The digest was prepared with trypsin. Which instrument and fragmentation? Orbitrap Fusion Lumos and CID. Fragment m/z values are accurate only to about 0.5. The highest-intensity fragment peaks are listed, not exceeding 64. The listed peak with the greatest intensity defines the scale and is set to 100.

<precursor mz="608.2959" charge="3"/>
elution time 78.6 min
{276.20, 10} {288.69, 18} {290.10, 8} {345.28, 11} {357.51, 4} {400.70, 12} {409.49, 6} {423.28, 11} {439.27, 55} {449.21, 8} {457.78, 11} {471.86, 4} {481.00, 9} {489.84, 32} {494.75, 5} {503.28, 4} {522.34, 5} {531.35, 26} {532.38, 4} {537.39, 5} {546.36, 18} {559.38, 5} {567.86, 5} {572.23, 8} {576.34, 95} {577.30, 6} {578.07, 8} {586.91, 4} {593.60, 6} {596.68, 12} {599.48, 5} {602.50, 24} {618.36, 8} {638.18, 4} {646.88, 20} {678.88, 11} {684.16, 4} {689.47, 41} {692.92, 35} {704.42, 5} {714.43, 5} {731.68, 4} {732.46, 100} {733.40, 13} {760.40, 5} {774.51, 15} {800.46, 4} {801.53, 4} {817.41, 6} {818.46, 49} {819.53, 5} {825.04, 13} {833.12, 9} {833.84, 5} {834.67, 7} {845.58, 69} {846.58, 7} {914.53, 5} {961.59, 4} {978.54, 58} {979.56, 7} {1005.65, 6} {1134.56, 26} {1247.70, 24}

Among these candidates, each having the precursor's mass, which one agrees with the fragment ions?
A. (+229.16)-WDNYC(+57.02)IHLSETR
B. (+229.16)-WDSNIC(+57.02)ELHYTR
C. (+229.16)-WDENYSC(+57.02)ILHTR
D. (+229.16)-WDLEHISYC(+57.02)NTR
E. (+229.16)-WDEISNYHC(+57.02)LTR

B. Matched b and y ions: 6 for A, 23 for B, 7 for C, 9 for D and 7 for E.

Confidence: 99%
Marked peaks: y(2) = 276.20 | y(4)++ = 288.69 | y(5)++ = 345.28 | y(6)-H2O++ = 400.70 | b(5)++ = 423.28 | y(3) = 439.27 | y(7)-H2O++ = 481.00 | y(7)++ = 489.84 | b(2) = 531.35 | b(2) isotope = 532.38 | y(8)-H2O++ = 537.39 | y(8)++ = 546.36 | b(7)++ = 567.86 | y(4) = 576.34 | y(4) isotope = 577.30 | parent-H2O+++ = 602.50 | b(3) = 618.36 | y(10)++ = 646.88 | y(5) = 689.47 | b(9)++ = 692.92 | b(4)-H2O = 714.43 | b(4) = 732.46 | b(4) isotope = 733.40 | b(10)++ = 774.51 | y(6)-H2O = 800.46 | y(6) = 818.46 | y(6) isotope = 819.53 | b(11)++ = 825.04 | b(5) = 845.58 | b(5) isotope = 846.58 | y(7) = 978.54 | y(7) isotope = 979.56 | b(6) = 1005.65 | b(7) = 1134.56 | b(8) = 1247.70